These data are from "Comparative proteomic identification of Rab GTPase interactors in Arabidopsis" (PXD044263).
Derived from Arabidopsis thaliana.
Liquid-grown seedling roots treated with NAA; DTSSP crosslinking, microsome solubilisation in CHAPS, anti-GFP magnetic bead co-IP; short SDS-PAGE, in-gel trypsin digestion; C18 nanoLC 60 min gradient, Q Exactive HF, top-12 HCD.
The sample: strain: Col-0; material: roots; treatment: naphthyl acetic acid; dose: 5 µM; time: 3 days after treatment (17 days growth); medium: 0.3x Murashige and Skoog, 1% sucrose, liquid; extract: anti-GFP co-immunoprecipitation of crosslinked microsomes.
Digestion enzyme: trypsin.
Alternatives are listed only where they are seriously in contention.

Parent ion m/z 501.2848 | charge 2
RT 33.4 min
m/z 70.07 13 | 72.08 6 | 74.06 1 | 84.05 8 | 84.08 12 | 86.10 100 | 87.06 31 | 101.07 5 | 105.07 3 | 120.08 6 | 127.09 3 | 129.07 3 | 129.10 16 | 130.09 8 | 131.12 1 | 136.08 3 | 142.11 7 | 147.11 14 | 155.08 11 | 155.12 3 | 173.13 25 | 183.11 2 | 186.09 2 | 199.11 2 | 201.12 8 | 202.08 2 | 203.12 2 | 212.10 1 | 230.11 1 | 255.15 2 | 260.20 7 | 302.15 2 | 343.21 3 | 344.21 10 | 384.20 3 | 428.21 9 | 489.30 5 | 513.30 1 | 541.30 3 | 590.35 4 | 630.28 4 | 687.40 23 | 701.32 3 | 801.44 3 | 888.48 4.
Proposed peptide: LSNPTTQIK
Chance of being right: 99%
Could also be: nothing close
Modified residues: none; Precursor mass error: -0.3 ppm; Matched intensity: 82%; Bonds covered: 7 of 8; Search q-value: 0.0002; Protein match: Hypersensitive-induced response protein 3 (HIR3, Q9SRH6); Taxon: Arabidopsis thaliana; Measured neutral mass: 1000.555 Da; Order taken from the database: T6-Q7
Peak labels: y1 (147.11) | y2 (260.20) | y4 (489.30) | y5 (590.35) | y6 (687.40) | y6++ (344.21) | y7 (801.44) | y8 (888.48) | b2 (201.12) | y1-H2O (129.10) | y1-NH3 (130.09) | b2-H2O (183.11) | a2 (173.13) | int PT (199.11) | int SN (202.08) | int NP (212.10) | int TQ (230.11) | int PTTQ (428.21) | int PTTQI (541.30) | P immonium (70.07) | T immonium (74.06) | Q-NH3 immonium (84.05) | K-NH3 immonium (84.08) | L/I immonium (86.10) | N immonium (87.06) | Q immonium (101.07)